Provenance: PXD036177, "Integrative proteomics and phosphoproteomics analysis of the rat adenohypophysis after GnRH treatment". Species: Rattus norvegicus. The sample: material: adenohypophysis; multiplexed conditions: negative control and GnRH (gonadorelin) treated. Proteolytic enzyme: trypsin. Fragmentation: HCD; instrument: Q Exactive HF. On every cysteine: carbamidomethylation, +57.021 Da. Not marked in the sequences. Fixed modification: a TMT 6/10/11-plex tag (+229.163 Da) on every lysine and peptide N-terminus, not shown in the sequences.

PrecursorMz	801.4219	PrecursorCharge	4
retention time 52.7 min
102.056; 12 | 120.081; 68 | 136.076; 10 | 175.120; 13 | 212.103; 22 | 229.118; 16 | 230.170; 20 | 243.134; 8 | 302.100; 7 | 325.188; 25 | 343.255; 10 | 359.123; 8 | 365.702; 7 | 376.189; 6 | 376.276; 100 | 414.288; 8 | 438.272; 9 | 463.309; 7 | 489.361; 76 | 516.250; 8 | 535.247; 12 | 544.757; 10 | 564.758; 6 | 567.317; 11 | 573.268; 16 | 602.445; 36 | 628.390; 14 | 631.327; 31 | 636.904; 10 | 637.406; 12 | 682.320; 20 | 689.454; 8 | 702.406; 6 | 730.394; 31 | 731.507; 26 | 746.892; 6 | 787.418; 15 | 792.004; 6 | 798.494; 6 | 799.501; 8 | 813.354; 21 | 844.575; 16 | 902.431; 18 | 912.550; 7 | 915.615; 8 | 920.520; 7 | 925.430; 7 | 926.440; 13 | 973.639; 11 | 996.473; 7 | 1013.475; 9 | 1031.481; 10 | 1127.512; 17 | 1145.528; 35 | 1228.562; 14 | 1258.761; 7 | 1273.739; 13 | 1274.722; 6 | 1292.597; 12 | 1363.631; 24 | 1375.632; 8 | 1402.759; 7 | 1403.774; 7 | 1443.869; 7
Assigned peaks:
376.276,y1
489.361,y2
602.445,y3
844.575,y5
915.615,y6
1402.759,y10
920.520,y14^2
631.327,b4
730.394,b5
787.418,b6
1031.481,b8
1145.528,b10
1292.597,b11
1363.631,b12
1013.475,b8-H2O
1127.512,b10-H2O
212.103,PN internal
243.134,LE internal
302.100,GDE internal
325.188,PNI internal
359.123,EN(+0.98)N internal
438.272,PNIL internal
567.317,PNILE internal
102.056,imm. E
120.081,imm. F
230.170,cleaved tag
1403.774,y10 iso1
Candidate peptides:
- DATNVGDEGGFAPNILEN(+0.98)NEALELLK, tentative, 50%
- DATNVGDEGGFAPNILENN(+0.98)EALELLK, tentative, 40%
- DATNVGDEGGFAPN(+0.98)ILENNEALELLK, speculative, 5%
The fragments leave the site open.
Protein: Beta-enolase (Eno3, P15429)
Location: 203-228
Protein's organism: Rattus norvegicus
Observed mass: 3201.658 Da